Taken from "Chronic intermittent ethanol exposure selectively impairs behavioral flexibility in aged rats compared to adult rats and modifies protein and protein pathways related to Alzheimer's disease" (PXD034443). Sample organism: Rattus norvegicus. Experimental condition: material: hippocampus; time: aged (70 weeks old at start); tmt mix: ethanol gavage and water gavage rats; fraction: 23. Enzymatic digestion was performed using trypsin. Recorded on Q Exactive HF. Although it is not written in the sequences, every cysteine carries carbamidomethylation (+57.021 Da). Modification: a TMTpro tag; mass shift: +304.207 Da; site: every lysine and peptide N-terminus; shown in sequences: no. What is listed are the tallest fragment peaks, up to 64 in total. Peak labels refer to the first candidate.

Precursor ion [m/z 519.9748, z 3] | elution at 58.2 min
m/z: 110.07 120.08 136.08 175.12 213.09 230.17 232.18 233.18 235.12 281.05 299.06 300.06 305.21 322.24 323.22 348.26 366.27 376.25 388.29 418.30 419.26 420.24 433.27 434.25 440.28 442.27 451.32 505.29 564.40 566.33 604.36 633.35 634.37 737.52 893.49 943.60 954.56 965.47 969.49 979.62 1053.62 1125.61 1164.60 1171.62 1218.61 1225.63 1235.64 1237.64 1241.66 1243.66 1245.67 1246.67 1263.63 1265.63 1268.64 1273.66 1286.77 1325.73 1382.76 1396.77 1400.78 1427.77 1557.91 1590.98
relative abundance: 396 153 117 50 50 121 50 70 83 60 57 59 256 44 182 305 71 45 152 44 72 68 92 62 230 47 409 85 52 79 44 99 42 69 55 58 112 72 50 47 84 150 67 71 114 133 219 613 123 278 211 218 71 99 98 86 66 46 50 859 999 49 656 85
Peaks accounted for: no ion series assigned
Proposed sequence: no peptide assigned